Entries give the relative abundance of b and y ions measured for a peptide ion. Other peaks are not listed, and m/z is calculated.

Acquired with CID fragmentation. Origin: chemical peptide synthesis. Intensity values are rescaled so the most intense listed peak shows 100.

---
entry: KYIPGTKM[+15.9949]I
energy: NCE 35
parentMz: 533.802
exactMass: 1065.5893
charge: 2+
ions:
  279.137: 5  # y2
  292.166: 5  # b2
  388.223: 10  # y7²⁺
  405.250: 41  # b3
  407.232: 2  # y3
  468.255: 4  # b8²⁺
  502.302: 42  # b4
  565.301: 3  # y5
  660.372: 2  # b6
  662.354: 100  # y6
  775.438: 13  # y7
  788.466: 16  # b7
  938.502: 12  # y8

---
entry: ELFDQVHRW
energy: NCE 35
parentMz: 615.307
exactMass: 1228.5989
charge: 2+
ions:
  205.097: 4  # y1
  243.134: 8  # b2
  361.198: 68  # y2
  363.196: 7  # y5²⁺
  390.202: 2  # b3
  420.709: 9  # y6²⁺
  494.243: 73  # y7²⁺
  498.257: 72  # y3
  505.229: 8  # b4
  513.262: 100  # b8²⁺
  550.785: 20  # y8²⁺
  597.326: 59  # y4
  633.288: 5  # b5
  725.384: 32  # y5
  732.356: 10  # b6
  840.411: 30  # y6
  869.415: 30  # b7
  987.480: 20  # y7
  1025.516: 6  # b8

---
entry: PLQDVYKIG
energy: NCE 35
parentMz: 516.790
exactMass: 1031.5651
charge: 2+
ions:
  189.123: 18  # y2
  211.144: 8  # b2
  240.644: 2  # y4²⁺
  290.179: 5  # y5²⁺
  317.218: 14  # y3
  339.203: 4  # b3
  411.721: 18  # y7²⁺
  422.732: 28  # b7²⁺
  454.230: 11  # b4
  468.263: 5  # y8²⁺
  479.274: 100  # b8²⁺
  480.282: 47  # y4
  553.298: 12  # b5
  579.350: 14  # y5
  694.377: 22  # y6
  716.361: 20  # b6
  822.436: 21  # y7
  844.456: 53  # b7

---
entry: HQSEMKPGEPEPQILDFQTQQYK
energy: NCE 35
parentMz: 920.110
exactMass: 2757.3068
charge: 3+
ions:
  266.125: 3  # b2
  310.176: 3  # y2
  438.235: 3  # y3
  482.199: 5  # b4
  512.729: 3  # b9²⁺
  566.293: 4  # y4
  613.240: 11  # b5
  625.777: 24  # b11²⁺
  667.341: 12  # y5
  674.304: 3  # b12²⁺
  706.364: 2  # y11²⁺
  738.333: 14  # b13²⁺
  741.335: 16  # b6
  754.891: 54  # y12²⁺
  795.400: 36  # y6
  838.388: 3  # b7
  851.417: 22  # b15²⁺
  867.938: 37  # y14²⁺
  895.409: 2  # b8
  908.930: 33  # b16²⁺
  942.468: 32  # y7
  982.465: 5  # b17²⁺
  1009.497: 32  # y17²⁺
  1024.452: 23  # b9
  1046.494: 9  # b18²⁺
  1057.495: 34  # y8
  1073.544: 6  # y18²⁺
  1097.018: 7  # b19²⁺
  1139.065: 14  # y19²⁺
  1161.047: 4  # b20²⁺
  1170.579: 34  # y9
  1203.586: 8  # y20²⁺
  1225.076: 13  # b21²⁺
  1247.102: 100  # y21²⁺
  1250.547: 27  # b11
  1283.663: 15  # y10
  1306.608: 7  # b22²⁺
  1311.131: 18  # y22²⁺
  1411.722: 2  # y11
  1508.774: 23  # y12
  1734.870: 6  # y14